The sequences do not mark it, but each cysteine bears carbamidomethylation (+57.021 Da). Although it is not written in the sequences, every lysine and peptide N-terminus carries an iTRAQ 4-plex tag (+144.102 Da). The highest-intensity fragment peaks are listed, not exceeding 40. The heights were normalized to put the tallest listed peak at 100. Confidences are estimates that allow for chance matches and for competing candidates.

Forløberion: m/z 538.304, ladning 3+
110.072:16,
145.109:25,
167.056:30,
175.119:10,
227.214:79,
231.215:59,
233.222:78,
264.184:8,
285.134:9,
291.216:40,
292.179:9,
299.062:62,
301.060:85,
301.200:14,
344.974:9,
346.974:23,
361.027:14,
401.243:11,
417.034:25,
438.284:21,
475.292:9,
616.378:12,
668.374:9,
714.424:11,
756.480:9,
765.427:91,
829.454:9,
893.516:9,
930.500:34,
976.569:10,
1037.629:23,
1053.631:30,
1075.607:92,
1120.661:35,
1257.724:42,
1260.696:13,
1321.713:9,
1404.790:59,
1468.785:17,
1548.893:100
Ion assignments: 110.072 = Imm-H | 145.109 = cleaved tag | 264.184 = a1 | 291.216 = y1 | 292.179 = b1 | 401.243 = a2 | 438.284 = y2 | 668.374 = y4 | 765.427 = y5 | 1037.629 = y6 | 1120.661 = y7-CH4SO | 1257.724 = y8-CH4SO | 1321.713 = y8
Likeliest peptide: FHM(ox)KPETFK
Conf.: very likely
PTMs: oxidation on M3 | Molecular formula: C67[13C]9H117N16[15N]3O17S | Calculated mass: 1611.8809 Da | Share of listed intensity explained: 27% | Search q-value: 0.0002 | Observed mass: 1611.890 Da | Stretches of unproven order: H2-M3, E6-T7

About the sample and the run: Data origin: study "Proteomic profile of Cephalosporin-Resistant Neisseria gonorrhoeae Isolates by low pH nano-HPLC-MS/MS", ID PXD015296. The analysed material came from Neisseria gonorrhoeae. Conditions of this sample: material: cells; medium: GC agar; time: 20 h growth; extract: whole-cell lysate, tryptic peptides; itraq channels: reference strain ATCC 49226 (114) and three cephalosporin-resistant clinical isolates (115, 116, 117). The digesting enzyme was trypsin. Which instrument? Q Exactive.